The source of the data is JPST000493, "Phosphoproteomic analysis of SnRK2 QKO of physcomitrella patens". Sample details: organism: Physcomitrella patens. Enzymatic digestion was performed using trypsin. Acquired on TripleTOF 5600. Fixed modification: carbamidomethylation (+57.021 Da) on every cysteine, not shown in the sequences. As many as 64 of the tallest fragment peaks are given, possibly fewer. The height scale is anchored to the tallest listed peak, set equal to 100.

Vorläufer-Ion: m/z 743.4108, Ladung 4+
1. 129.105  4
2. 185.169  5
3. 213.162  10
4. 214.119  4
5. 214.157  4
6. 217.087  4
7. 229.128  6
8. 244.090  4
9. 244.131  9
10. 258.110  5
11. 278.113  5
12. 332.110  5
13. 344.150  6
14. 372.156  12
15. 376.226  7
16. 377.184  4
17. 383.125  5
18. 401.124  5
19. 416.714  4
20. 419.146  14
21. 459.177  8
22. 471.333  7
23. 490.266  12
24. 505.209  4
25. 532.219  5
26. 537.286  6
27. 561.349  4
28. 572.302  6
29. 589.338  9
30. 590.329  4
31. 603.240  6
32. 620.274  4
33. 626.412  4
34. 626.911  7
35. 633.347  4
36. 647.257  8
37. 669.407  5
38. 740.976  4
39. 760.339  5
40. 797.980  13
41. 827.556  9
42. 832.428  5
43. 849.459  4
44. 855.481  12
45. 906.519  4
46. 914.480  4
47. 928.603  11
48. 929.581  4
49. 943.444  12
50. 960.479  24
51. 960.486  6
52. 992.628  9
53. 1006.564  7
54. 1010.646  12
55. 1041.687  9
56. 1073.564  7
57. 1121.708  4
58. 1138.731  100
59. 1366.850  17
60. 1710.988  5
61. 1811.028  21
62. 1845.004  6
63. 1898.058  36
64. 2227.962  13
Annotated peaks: 471.33 y4 | 827.56 y7 +TVR | 928.60 y8 +T | 1041.69 y9 +L | 1138.73 y10 +P | 626.41 y11(2+) +I | 1366.85 y12 +D | 797.98 y14(2+) +DI | 855.48 y15(2+) +D | 1811.03 y16 +T | 1898.06 y17 +S | 633.35 y17(3+) | 213.16 b2 +VL | 376.23 b3 +Y | 490.27 b4 +N | 589.34 b5 +V | 832.43 b7 +NE | 960.48 b8 +Q | 1073.56 b9 +I | 1121.71 y10-17 | 561.35 y10-17(2+) | 572.30 b5-17 | 943.44 b8-17 | 214.12 NV internal | 258.11 EQ internal | 278.11 YN internal | 332.11 TDD internal | 377.18 YNV internal | 459.18 DDID internal
First choice: VLYNVNEQISTDDIDIPLTTVRPVKK, high, 99%
Elemental formula: C132H220N34O43
Share of listed intensity explained: 63%
Cleavages seen: 17 of 25
Neutral mass: 2969.614 Da